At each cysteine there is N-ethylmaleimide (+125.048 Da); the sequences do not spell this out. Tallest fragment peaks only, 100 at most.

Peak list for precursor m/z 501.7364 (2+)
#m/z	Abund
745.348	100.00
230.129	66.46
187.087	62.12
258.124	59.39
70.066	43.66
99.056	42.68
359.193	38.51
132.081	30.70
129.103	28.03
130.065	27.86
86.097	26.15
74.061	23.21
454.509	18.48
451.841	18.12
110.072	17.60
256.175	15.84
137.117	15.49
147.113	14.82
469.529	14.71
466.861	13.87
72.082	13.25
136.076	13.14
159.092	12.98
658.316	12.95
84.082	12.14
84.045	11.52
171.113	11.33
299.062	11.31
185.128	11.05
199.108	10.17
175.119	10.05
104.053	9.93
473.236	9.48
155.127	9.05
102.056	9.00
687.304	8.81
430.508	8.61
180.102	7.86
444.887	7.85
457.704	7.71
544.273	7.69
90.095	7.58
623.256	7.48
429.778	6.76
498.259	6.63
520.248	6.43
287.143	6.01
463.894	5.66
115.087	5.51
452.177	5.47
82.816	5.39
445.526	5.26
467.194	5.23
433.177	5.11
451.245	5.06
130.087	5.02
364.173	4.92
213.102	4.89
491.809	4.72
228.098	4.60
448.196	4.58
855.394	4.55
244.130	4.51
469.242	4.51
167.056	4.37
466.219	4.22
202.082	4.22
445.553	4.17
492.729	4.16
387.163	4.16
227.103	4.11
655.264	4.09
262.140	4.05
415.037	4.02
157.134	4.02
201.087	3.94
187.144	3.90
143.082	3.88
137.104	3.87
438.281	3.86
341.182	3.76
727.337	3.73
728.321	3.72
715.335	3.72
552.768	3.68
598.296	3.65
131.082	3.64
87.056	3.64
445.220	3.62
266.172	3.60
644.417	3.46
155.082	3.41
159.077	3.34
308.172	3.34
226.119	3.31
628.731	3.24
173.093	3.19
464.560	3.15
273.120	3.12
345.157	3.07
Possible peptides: {"AWSNANPDK": "high"}
Molecular formula: C43H63N13O15 | Monoisotopic mass: 1001.4567 Da | Intensity explained: 40% | Bonds covered: 8 of 8 | Stretches of unproven order: none
Assignments: Imm-P = 70.066, Imm-K-NH3 = 84.082, Imm-N = 87.056, y1-H2O+ = 129.103, y1-NH3+ = 130.087, y1+ = 147.113, Imm-W = 159.092, a2+ = 230.129, y2-H2O+ = 244.130, b2+ = 258.124, y2+ = 262.140, internal-SNA = 273.120, y3-H2O+ = 341.182, b3+ = 345.157, y3+ = 359.193, y7-H2O++ = 364.173, internal-SNAN = 387.163, y8-NH3++ = 457.704, y8++ = 466.219, y4+ = 473.236, precursor-H2O++ = 492.729, y5+ = 544.273, y6+ = 658.316, y7-H2O+ = 727.337, y7-NH3+ = 728.321, y7+ = 745.348

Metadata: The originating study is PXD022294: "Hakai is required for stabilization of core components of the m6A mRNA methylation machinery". Biological source: Drosophila melanogaster. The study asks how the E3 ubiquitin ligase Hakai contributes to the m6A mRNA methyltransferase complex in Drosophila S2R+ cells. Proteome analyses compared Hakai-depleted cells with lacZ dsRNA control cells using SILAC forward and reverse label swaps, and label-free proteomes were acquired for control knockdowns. Conditions of this sample: strain: S2R+; material: cells; silac mix: Hakai knockdown (heavy) vs lacZ control knockdown (light), forward. Digestion enzyme: trypsin. For these measurements the instrument was Q Exactive Plus and fragmentation was done by HCD.